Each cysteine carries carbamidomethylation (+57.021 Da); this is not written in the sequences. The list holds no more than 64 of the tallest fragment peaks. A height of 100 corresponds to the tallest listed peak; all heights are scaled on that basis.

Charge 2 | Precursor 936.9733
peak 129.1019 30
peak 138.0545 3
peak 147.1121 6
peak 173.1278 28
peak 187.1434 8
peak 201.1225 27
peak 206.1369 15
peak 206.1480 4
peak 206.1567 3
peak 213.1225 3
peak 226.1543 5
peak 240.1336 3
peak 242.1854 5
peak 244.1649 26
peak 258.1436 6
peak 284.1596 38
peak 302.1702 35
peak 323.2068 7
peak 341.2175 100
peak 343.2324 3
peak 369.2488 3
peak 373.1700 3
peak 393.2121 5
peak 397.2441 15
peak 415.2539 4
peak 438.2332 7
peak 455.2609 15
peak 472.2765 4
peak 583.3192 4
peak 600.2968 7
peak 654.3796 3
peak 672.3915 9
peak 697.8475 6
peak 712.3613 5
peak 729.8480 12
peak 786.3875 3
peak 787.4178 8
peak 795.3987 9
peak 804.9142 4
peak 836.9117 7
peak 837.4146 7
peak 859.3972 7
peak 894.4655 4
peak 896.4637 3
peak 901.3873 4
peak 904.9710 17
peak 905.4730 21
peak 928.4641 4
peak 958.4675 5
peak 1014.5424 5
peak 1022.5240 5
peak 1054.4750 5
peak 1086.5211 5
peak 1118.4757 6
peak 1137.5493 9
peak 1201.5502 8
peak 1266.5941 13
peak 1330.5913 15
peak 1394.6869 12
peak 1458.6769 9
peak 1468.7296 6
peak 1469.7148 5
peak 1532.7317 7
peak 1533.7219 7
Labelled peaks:
| m/z | ion |
|---|---|
| 147.11 | y_1 +K |
| 244.16 | y_2 +P |
| 341.22 | y_3 +P |
| 455.26 | y_4 +N |
| 583.32 | y_5 +Q |
| 712.36 | y_6 +Q(+0.98) |
| 859.40 | y_7 +M(+15.99) |
| 958.47 | y_8 +V |
| 1086.52 | y_9 +Q |
| 1201.55 | y_10 +D |
| 1330.59 | y_11 +E |
| 1458.68 | y_12 +K |
| 729.85 | y_12++ |
| 786.39 | y_13++ +I |
| 836.91 | y_14++ +T |
| 201.12 | b_2 +TV |
| 302.17 | b_3 +T |
| 415.25 | b_4 +I |
| 672.39 | b_6 +KE |
| 787.42 | b_7 +D |
| 1014.54 | b_9 +QV |
| 1532.73 | b_13 |
| 129.10 | y_1-H2O |
| 226.15 | y_2-H2O |
| 323.21 | y_3-H2O |
| 438.23 | y_4-NH3 |
| 795.40 | y_7-CH4SO |
| 894.47 | y_8-CH4SO |
| 1022.52 | y_9-CH4SO |
| 1137.55 | y_10-CH4SO |
| 1266.59 | y_11-CH4SO |
| 1394.69 | y_12-CH4SO |
| 697.85 | y_12-CH4SO++ |
| 804.91 | y_14-CH4SO++ |
| 284.16 | b_3-H2O |
| 397.24 | b_4-H2O |
| 654.38 | b_6-H2O |
| 1468.73 | b_13-CH4SO |
| 173.13 | a_2 |
| 904.97 | precursor-CH4SO++ |
| 928.46 | precursor-NH3++ |
| 240.13 | internal KE-H2O |
| 242.19 | internal IK |
| 258.14 | internal KE |
| 343.23 | internal TIK |
| 373.17 | internal KED |
| 472.28 | internal TIKE |
| 837.41 | y_14++ isotope |
| 905.47 | precursor-CH4SO++ isotope |
| 1533.72 | b_13 isotope |
Potential peptides: {"TVTIKEDQVM(+15.99)Q(+0.98)QNPPK": 0.95, "TVTIKEDQVM(+15.99)QQ(+0.98)NPPK": 0.05}
Same sequence; the site is what is uncertain.
Mods: oxidation on M10 and deamidation on Q11; Chemical formula: C79H133N21O29S; Precursor mass error: +1.2 ppm; Cleavages seen: 14 of 15; Protein: Myosin-6 (Myh6, Q02566); Residues: 68-83; Observed mass: 1871.932 Da; Order not fixed by the main ion series: T1-V2

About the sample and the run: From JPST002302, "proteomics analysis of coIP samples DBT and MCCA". Species of origin: Mus musculus. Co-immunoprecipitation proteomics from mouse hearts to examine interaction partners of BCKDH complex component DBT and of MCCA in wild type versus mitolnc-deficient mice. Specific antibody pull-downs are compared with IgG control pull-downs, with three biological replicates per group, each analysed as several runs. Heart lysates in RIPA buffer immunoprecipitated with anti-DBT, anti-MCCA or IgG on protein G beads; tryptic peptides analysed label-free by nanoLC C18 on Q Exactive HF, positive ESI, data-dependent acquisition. Experimental condition: genotype: wild type; treatment: anti-MCCA antibody pull-down. Proteins were subjected to digestion with trypsin. Fragmentation used: HCD.